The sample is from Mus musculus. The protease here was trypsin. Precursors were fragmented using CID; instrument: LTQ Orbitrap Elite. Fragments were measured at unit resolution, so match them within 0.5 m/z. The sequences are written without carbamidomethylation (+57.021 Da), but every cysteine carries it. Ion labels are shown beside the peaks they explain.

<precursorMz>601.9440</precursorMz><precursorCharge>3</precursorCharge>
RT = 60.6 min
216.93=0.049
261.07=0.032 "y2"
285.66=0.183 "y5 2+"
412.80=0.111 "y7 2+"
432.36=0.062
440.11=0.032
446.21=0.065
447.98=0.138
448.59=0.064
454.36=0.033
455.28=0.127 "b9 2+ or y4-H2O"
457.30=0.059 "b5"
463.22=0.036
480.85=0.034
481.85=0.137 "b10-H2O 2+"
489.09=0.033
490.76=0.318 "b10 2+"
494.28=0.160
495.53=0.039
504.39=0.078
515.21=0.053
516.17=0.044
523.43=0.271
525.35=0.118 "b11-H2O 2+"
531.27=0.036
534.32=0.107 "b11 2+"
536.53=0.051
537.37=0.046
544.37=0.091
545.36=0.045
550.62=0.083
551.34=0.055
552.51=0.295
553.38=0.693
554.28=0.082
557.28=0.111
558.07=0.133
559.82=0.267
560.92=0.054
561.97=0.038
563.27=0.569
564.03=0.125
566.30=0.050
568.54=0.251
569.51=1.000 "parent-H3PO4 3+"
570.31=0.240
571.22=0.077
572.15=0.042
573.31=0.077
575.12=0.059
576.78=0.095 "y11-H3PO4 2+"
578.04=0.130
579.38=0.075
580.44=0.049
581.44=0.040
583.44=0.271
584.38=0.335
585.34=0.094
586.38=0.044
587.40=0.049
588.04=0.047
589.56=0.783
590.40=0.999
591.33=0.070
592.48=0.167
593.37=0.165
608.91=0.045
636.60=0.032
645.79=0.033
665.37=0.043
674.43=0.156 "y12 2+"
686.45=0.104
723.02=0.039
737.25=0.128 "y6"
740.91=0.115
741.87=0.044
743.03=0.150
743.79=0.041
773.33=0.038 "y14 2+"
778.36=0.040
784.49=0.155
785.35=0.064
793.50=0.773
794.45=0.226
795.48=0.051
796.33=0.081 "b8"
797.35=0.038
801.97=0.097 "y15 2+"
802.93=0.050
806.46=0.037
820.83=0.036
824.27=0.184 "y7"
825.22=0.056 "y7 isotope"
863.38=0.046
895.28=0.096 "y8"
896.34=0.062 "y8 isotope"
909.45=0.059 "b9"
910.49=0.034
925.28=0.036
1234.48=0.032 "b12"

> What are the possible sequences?
SNGPTPELLASS[Phospho]PPDNK, 95%